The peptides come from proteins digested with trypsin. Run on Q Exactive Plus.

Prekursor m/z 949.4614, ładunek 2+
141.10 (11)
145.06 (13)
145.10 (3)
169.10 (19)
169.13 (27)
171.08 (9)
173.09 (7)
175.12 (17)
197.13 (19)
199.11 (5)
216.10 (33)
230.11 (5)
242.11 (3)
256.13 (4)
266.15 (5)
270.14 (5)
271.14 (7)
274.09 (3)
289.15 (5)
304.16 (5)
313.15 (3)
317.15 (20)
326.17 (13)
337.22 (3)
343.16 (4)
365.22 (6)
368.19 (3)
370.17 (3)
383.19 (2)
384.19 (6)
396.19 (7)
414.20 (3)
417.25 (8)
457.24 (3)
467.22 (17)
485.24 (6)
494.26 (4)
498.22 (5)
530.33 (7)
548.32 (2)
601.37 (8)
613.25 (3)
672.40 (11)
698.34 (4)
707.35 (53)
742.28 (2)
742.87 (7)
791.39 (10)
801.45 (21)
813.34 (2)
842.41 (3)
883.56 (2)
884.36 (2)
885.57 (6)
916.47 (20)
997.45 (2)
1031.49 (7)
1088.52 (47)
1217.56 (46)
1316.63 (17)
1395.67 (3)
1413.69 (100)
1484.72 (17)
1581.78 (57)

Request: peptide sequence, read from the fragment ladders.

With a charge of 2+, the precursor at m/z 949.4614 amounts to 1896.908 Da as a neutral molecule.

y series, read from the C-terminus, starting from water plus a proton (19.018):
y1 175.12: +156.10 = R
y2 304.16: +129.04 = E
y3 417.25: +113.09 = L/I
y4 530.33: +113.08 = L/I
y5 601.37: +71.04 = A
y6 672.40: +71.03 = A
y7 801.45: +129.05 = E
y8 916.47: +115.02 = D
y9 1031.49: +115.02 = D
y10 1088.52: +57.03 = G
y11 1217.56: +129.04 = E
y12 1316.63: +99.07 = V
y13 1413.69: +97.06 = P
y14 1484.72: +71.03 = A
y15 1581.78: +97.06 = P
Delta mass, final y ion to intact peptide (MH+): 316.14 = a gap that fits C(+57.02) + R (order open)

From a start of one proton (1.007), the b ions read from the N-terminal end:
b2 145.06: +144.05 = a gap that fits G + S (order open)
b3 216.10: +71.04 = A
b4 317.15: +101.05 = T
b5 414.20: +97.05 = P
b6 485.24: +71.04 = A

So far the sequence reads [144.05 Da]ATPAPVEGDDEAALLER, with masses in place of the unread parts. L is written for L/I.

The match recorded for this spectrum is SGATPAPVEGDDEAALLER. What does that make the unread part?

- SG: calculated 144.053, observed 144.05
Its calculated mass is 1896.907 Da, and the precursor gives 1896.908.

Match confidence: very high
What each peak is:
141.10	int PA-CO
145.06	b2
145.10	int AT-CO
169.10	int PA
169.13	int PV-CO
173.09	int AT
175.12	y1
197.13	int PV
199.11	int TP
216.10	b3
230.11	int GAT
266.15	int PAP
270.14	int ATP
289.15	a4
304.16	y2
317.15	b4
326.17	int PVE
365.22	int PAPV
383.19	int PVEG
396.19	b5-H2O
414.20	b5
417.25	y3
457.24	a6
467.22	b6-H2O
485.24	b6
494.26	int PAPVE
498.22	int PVEGD
530.33	y4
601.37	y5
613.25	int PVEGDD
672.40	y6
698.34	y13-H2O^2+
707.35	y13^2+
742.87	y14^2+
791.39	y15^2+
801.45	y7
916.47	y8
1031.49	y9
1088.52	y10
1217.56	y11
1316.63	y12
1395.67	y13-H2O
1413.69	y13
1484.72	y14
1581.78	y15